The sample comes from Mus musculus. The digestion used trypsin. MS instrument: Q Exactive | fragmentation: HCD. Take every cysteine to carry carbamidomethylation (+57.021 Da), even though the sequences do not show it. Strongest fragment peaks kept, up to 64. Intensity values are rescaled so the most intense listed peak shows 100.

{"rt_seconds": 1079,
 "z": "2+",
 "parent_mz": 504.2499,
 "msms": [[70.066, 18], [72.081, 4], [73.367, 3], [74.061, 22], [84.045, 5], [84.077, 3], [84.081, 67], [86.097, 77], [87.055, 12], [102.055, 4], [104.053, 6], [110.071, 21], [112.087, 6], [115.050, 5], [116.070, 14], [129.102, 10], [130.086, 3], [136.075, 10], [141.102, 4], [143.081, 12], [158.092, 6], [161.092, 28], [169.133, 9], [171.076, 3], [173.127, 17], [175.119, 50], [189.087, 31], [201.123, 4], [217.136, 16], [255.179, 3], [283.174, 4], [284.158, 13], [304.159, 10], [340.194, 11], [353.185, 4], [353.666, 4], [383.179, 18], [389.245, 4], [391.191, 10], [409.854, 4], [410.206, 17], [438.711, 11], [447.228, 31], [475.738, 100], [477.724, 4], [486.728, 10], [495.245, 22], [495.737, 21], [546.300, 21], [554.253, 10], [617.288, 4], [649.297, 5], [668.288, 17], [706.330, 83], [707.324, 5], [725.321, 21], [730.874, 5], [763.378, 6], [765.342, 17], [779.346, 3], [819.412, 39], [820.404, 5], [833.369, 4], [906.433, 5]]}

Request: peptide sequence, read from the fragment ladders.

The 2+ precursor ion, m/z 504.2499, has neutral mass 1006.485 Da.

y ladder (C-terminus first), start = water + proton (19.018):
y1 175.119: +156.101 = R
y2 304.159: +129.040 = E
y? 546.300: +242.141 = possibly E + L/I, or K + N
y? 706.330: +160.030 = C(+57.02)
y? 819.412: +113.082 = L/I
y? 906.433: +87.021 = S
The gap from the last y ion to the whole peptide (MH+) is 101.06, which corresponds to T

b fragments, read from the N-terminus, starting with one proton (1.007):
b2 189.087: +188.080 = possibly G + M, or S + T
b? 833.369: +644.282 = an unresolved gap
Step from the last b ion to MH+ less water: 156.11 = R

Result: TSLC<gap 242.141>ER, incomplete where a mass is shown. I and L are not distinguished.

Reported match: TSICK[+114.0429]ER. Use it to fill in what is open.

Gap 242.141 -> K[+114.0429] (242.138)
Total: 1006.487 Da calculated, 1006.485 Da from the precursor.

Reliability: confident
Identified fragments: 74.061: a1; 84.045: imm E-H2O; 86.097: imm L/I; 102.055: imm E; 112.087: imm R-NH3; 158.092: y1-NH3; 161.092: a2; 171.076: b2-H2O; 173.127: internal SI-CO; 175.119: y1; 189.087: b2; 201.123: internal SI; 284.158: b3-H2O; 304.159: y2; 353.666: y4 2+; 410.206: y5 2+; 495.245: p-H2O 2+; 495.737: p-NH3 2+; 546.300: y3; 706.330: y4; 819.412: y5; 833.369: b6; 906.433: y6